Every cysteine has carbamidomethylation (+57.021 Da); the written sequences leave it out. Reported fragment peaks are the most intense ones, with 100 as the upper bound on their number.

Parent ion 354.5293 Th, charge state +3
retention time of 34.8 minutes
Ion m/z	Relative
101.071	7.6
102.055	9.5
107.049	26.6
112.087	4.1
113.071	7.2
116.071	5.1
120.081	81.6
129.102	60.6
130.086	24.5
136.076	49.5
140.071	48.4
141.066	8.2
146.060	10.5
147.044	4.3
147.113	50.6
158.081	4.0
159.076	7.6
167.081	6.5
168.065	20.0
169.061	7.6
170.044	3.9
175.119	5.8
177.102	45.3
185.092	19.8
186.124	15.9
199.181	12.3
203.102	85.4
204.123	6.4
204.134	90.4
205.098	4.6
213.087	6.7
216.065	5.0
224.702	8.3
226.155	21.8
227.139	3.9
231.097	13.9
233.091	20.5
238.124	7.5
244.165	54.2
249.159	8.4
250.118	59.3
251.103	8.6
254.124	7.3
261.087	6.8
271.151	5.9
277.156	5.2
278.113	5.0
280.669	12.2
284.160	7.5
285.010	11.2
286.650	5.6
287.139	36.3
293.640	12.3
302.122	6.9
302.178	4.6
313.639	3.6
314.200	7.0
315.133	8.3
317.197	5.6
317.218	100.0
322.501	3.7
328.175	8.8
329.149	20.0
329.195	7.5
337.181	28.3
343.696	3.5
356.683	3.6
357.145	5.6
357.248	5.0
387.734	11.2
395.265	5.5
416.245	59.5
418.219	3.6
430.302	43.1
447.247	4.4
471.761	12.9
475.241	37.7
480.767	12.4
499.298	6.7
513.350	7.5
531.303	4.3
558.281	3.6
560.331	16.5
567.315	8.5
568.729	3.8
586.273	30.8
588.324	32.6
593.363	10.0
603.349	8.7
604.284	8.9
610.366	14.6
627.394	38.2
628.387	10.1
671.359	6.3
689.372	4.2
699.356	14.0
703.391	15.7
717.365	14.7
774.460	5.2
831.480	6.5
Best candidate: TEGFNRLPK
Probability: 99%
Runners-up: none found
Mods: none
Calculated monoisotopic mass: 1060.5665 Da
Precursor error: -0.4 ppm
Explained intensity: 37%
Bond coverage: 8 of 8
Ion assignments: 203.102 a2, 120.081 F immonium, 129.102 y1-18, 416.245 y7^2+, 244.165 y2, 147.113 y1, 627.394 y5, 475.241 int. GFNR, 130.086 y1-17, 226.155 y2-18, 610.366 y5-17, 231.097 b2, 471.761 y8-18^2+, 480.767 y8^2+, 387.734 y6^2+, 102.055 E immonium, 513.350 y4, 314.200 y5^2+, 213.087 b2-18, 831.480 y7, 774.460 y6, 357.248 y3, 531.303 int. FNRL, 112.087 R-17 immonium, 227.139 y2-17, 418.219 int. FNR

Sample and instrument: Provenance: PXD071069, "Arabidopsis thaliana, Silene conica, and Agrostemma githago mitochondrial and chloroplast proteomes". Recorded for this sample: organism: Arabidopsis thaliana; strain: Col-0; material: purified chloroplasts from rosette leaves; time: about 9 weeks after sowing; medium: potting mix, short day (10 h light); extract: PreOmics iST lysis, S-trap tryptic digest. Digested with trypsin. Instrument: Q Exactive HF, HCD.